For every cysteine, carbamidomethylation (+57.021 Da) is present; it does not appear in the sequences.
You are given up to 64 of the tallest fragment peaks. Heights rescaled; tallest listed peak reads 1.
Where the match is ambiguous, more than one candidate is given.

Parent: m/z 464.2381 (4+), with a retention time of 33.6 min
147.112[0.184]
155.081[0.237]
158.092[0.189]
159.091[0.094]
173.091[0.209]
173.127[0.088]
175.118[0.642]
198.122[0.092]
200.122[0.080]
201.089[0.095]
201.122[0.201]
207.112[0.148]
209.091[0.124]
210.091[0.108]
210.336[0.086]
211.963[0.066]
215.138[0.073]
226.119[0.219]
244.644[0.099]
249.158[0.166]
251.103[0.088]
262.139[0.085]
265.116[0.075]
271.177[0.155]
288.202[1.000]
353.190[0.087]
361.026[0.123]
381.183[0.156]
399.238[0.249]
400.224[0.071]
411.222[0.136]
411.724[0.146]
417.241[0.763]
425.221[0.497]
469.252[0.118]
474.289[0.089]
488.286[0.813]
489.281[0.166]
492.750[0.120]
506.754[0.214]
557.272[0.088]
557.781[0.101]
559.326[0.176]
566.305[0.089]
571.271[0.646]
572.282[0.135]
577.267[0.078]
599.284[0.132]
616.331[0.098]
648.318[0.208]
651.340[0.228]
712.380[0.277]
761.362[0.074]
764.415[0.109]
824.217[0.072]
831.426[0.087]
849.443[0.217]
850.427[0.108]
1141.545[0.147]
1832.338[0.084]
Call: GSVHFALHYEPGAAELR
Confidence: high
Theoretical neutral mass: 1852.9220 Da; Matched intensity: 69%; Cleavages seen: 12 of 16; From protein: Synaptotagmin-like protein 1 (SYTL1, Q8IYJ3); Residues: 268-284; Neutral mass: 1852.923 Da
Assigned peaks:
y(1) +R	175.118
y(2) +L	288.202
y(3) +E	417.241
y(4) +A	488.286
y(4)++	244.644
y(5) +A	559.326
y(6) +G	616.331
b(4)	381.183
b(6) +FA	599.284
b(7) +L	712.380
b(8) +H	849.443
b(8)++	425.221
b(9)++ +Y	506.754
b(10) +E	1141.545
b(10)++	571.271
b(12)++ +PG	648.318
y(1)-NH3	158.092
y(2)-NH3	271.177
y(3)-H2O	399.238
y(3)-NH3	400.224
y(3)-H2O++	200.122
b(3)-H2O	226.119
b(8)-H2O	831.426
a(4)	353.190
PG internal	155.081
AE-CO internal	173.091
AE internal	201.089
HFAL internal	469.252

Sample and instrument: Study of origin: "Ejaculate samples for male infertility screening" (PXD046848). In terms of species, the sample is from Homo sapiens. Sample details: material: seminal plasma; clinical group: healthy normozoospermic fertile. Proteolysis was carried out with trypsin. MS instrument: Q Exactive HF.